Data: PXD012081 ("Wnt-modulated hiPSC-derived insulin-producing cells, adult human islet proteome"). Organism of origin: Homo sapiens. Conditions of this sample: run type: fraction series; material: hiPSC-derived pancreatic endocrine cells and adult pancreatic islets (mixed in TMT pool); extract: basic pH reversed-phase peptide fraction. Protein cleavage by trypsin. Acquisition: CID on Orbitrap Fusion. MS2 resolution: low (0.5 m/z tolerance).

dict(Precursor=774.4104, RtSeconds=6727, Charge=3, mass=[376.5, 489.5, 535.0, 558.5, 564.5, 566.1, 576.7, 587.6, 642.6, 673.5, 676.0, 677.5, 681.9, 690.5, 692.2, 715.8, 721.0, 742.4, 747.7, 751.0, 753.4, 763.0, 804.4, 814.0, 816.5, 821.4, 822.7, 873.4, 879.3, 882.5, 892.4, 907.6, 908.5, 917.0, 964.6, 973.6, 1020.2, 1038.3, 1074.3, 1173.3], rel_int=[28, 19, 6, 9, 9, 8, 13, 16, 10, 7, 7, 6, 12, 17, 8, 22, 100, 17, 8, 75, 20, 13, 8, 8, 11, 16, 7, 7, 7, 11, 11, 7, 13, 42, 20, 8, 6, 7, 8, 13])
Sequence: (tmt)-NITGTDDQVQQAMNSLK(tmt)
ID confidence: 0.99
Modified residues: a TMT 6/10/11-plex tag on the N-terminus and a TMT 6/10/11-plex tag on K17
Chemical formula: C91[13C]8H167N25[15N]2O34S
Calculated mass: 2320.2099 Da
Explained intensity: 55%
Bonds covered: 8 of 16
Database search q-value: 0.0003
Protein: Pseudouridylate synthase 7 homolog (PUS7, Q96PZ0)
Protein positions: 351-367
Residues whose order the peaks leave open: N1-T3, G4-V9
Peaks accounted for:
y1	376.5
y2	489.5
b3 or y3-H2O	558.5
y8-H2O 2+	566.1
y3	576.7
b9 2+	587.6
b10-H2O 2+	642.6
y4-NH3	673.5
y4	690.5
b11 2+	715.8
b12 2+	751.0
y5-NH3	804.4
b13 2+	816.5
y5	821.4
y14 2+	882.5
y6	892.4
b15 2+	917.0
b16-H2O 2+	964.6
b16 2+	973.6